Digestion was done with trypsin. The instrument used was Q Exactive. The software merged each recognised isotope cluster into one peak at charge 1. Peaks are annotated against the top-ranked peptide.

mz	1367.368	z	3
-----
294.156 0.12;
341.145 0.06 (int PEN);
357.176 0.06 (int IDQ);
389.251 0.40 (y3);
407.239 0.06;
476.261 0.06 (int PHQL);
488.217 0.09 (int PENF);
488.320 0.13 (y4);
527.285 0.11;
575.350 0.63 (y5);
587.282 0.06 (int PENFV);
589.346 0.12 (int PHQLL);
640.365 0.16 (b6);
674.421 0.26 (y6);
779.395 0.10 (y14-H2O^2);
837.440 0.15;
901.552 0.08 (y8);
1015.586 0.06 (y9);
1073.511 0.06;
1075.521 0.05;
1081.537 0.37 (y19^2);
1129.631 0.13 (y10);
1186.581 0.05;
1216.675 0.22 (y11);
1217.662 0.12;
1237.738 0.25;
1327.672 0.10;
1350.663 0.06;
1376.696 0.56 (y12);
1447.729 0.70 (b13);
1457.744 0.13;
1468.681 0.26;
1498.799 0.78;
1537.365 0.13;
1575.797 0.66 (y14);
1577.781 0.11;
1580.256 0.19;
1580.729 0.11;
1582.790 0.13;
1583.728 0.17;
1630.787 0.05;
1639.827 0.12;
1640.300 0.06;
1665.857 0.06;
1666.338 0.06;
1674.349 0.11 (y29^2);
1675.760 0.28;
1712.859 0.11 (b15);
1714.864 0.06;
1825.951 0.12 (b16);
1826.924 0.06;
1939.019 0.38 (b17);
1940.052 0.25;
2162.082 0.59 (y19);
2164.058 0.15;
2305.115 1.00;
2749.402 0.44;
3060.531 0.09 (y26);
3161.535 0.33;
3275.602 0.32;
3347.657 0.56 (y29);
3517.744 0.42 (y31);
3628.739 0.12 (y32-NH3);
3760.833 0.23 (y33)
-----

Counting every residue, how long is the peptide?
The peptide has 36 residues.

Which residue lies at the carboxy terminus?
The residue is arginine (R).

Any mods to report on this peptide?
Yes: carbamidomethylation on C25.

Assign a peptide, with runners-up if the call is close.
ILIDQGLADTFYPHQLLPENFVQAC[Carbamidomethyl]SNNNLVSVTLR
Assignment confidence: near certain, 99%

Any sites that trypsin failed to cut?
Missed sites: 0.

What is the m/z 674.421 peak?
The peak at m/z 674.421 is y6: the last 6 residues (VSVTLR), charge 1+.

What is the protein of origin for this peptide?
S-formylglutathione hydrolase (NEMVEDRAFT_v1g243067, A7S5U3), residues 218 to 253.